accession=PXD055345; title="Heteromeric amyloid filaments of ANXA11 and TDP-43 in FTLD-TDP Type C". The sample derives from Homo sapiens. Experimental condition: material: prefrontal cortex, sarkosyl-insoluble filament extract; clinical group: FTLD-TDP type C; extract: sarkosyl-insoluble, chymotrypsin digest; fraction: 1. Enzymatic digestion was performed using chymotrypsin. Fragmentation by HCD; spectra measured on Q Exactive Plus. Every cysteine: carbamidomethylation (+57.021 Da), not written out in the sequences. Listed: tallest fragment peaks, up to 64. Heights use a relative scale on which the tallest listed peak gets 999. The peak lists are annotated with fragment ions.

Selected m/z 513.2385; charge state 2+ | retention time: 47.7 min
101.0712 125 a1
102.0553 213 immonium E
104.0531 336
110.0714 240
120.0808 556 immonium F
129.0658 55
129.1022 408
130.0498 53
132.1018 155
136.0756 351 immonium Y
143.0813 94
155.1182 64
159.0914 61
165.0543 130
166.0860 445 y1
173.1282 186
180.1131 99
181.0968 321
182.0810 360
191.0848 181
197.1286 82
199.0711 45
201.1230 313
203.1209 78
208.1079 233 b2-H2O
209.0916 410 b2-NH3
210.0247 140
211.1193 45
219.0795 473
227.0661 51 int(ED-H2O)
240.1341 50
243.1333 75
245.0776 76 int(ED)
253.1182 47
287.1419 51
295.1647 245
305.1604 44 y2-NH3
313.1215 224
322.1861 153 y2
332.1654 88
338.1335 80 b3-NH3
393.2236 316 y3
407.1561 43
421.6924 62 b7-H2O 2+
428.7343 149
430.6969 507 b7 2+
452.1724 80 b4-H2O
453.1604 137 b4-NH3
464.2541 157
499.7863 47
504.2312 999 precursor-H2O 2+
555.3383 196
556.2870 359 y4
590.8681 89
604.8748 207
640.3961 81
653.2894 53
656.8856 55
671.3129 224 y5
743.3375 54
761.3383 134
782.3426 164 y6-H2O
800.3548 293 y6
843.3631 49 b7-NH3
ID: QPEDYARF, probability 99%
Mods: none; Molecular formula: C46H64N12O15; Monoisotopic mass: 1024.4614 Da; Mass error: +1.0 ppm; Intensity explained: 50%; Cleavages seen: 6 of 7; Protein: Disks large homolog 2 (DLG2, Q15700); Residues: 501-508; Stretches of unproven order: Q1-P2